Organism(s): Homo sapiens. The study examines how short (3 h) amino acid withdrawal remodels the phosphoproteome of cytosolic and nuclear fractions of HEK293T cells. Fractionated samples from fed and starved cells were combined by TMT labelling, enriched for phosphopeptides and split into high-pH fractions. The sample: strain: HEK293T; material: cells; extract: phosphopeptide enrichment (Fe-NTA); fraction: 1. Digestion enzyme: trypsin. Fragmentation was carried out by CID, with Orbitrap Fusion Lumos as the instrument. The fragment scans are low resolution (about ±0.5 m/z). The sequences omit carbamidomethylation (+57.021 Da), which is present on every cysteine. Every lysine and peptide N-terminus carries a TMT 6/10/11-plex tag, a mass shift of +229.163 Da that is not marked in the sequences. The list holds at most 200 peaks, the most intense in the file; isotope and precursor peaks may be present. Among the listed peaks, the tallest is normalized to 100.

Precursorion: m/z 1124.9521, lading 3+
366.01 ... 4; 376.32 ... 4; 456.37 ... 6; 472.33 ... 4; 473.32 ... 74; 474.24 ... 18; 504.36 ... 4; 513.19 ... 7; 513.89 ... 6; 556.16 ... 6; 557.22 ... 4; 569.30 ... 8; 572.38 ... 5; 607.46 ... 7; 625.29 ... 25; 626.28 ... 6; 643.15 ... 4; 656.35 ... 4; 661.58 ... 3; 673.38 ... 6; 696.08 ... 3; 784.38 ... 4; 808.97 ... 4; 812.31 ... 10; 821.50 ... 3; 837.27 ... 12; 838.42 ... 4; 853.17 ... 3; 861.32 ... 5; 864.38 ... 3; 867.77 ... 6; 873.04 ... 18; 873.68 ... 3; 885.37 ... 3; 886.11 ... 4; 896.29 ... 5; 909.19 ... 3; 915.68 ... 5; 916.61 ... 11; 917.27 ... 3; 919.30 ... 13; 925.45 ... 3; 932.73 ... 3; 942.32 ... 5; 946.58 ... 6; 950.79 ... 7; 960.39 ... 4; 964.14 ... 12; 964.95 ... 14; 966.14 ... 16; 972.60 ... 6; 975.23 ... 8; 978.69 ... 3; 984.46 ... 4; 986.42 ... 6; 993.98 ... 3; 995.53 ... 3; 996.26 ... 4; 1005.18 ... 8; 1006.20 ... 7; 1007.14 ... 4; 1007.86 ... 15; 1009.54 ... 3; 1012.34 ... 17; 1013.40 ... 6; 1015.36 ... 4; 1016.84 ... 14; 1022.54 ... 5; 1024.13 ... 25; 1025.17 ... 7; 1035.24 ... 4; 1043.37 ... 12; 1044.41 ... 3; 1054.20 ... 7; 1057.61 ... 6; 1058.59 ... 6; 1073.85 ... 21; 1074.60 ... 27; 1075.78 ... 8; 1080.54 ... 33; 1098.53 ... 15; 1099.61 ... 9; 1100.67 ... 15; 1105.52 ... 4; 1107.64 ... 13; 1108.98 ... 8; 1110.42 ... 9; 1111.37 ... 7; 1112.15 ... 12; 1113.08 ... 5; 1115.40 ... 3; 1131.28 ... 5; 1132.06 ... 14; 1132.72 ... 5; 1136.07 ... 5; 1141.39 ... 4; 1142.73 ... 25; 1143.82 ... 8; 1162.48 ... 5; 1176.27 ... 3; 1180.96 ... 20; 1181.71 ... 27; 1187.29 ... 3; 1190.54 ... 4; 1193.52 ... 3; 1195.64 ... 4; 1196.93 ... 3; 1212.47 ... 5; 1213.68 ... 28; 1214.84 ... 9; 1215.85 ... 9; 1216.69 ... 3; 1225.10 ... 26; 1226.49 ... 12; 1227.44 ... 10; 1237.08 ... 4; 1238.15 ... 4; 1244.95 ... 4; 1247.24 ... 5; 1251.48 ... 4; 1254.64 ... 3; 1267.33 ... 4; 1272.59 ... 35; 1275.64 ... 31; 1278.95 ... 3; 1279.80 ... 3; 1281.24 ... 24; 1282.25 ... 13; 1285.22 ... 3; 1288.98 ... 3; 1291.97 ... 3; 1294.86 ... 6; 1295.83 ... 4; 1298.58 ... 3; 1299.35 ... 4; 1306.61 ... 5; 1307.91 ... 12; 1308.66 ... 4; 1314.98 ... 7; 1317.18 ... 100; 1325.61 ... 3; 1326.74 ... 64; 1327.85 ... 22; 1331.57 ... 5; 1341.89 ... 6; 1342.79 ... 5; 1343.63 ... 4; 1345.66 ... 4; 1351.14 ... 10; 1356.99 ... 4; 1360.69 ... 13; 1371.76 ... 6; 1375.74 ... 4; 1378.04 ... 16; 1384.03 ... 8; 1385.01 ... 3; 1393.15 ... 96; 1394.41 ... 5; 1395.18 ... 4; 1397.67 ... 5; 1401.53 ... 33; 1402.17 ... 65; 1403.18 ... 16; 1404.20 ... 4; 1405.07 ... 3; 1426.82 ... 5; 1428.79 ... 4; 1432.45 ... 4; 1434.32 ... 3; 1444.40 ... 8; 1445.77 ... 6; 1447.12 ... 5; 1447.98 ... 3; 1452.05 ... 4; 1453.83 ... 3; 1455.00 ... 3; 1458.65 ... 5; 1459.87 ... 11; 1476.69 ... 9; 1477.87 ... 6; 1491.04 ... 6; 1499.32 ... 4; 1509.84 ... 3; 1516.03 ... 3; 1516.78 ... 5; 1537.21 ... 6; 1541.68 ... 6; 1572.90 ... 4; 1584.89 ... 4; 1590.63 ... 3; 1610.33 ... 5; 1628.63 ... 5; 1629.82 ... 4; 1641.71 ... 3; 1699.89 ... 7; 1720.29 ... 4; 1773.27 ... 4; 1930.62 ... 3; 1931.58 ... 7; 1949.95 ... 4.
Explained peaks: 376.32 (y1 +K), 473.32 (y2 +P), 812.31 (y5 +AST(ph)), 925.45 (y6 +L), 1012.34 (y7 +S), 1226.49 (y9 +DV), 1541.68 (y12 +SLD), 1699.89 (y14 +AS), 919.30 (y15++ +H), 1949.95 (y16 +L), 1024.13 (y17++ +P), 1080.54 (y18++ +I), 456.37 (b2 +IL), 569.30 (b3 +L), 656.35 (b4 +S), 784.38 (b5 +Q), 1142.73 (b9), 1213.68 (b10 +A), 1326.74 (b11 +I), 837.27 (b14++ +PLH), 873.04 (b15++ +A), 916.61 (b16++ +S), 1016.84 (b18++ +SL), 1074.60 (b19++ +D), 1132.06 (b20++ +D), 1180.96 (b21++ +V), 1225.10 (b22++ +S), 1281.24 (b23++ +L), 1317.18 (b24++ +A), 1360.69 (b25++ +S), 1307.91 (b24-H2O++), 1401.53 (b26-H3PO4++), 1272.59 (b23-H2O++ or b23-NH3++), 474.24 (y2 iso1), 1013.40 (y7 iso1), 1143.82 (b9 iso1), 1214.84 (b10 iso1), 1227.44 (y9 iso1), 1327.85 (b11 iso1)
Matches:
1) ILLSQTTGVAIPLHASSLDDVSLAST(ph)PK (prob. 70%)
2) ILLSQTTGVAIPLHASSLDDVSLAS(ph)TPK (prob. 25%)
Protein's organism: Homo sapiens | Observed mass: 3371.834 Da